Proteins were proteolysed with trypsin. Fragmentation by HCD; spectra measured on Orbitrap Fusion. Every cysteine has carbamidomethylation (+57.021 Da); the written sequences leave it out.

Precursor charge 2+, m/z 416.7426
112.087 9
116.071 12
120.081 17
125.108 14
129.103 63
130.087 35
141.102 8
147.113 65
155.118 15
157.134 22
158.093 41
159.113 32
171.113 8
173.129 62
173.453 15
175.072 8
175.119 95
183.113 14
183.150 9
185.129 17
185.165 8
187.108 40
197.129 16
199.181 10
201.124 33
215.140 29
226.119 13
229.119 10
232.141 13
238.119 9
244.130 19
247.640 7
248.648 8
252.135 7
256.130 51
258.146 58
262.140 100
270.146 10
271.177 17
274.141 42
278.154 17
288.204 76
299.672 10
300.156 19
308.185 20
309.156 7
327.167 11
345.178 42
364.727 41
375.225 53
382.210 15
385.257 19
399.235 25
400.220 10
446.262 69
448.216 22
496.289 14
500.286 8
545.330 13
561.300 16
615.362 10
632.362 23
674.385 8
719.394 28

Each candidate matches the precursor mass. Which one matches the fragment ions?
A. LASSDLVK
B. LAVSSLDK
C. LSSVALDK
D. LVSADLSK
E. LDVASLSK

(C)
Matched ions (b and y): 3 for A, 5 for B, 8 for C, 2 for D and 3 for E.

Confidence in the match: secure, 99%
Peak identities:
y1-H2O	129.103
y1-NH3	130.087
y1	147.113
a2	173.129
b2-H2O	183.113
b2	201.124
y2-H2O	244.130
SSV-H2O internal	256.130
SVA internal	258.146
y2	262.140
b3-H2O	270.146
SSV internal	274.141
ALD internal	300.156
SSVA internal	345.178
y3	375.225
y4	446.262
y5	545.330
y6	632.362
y7	719.394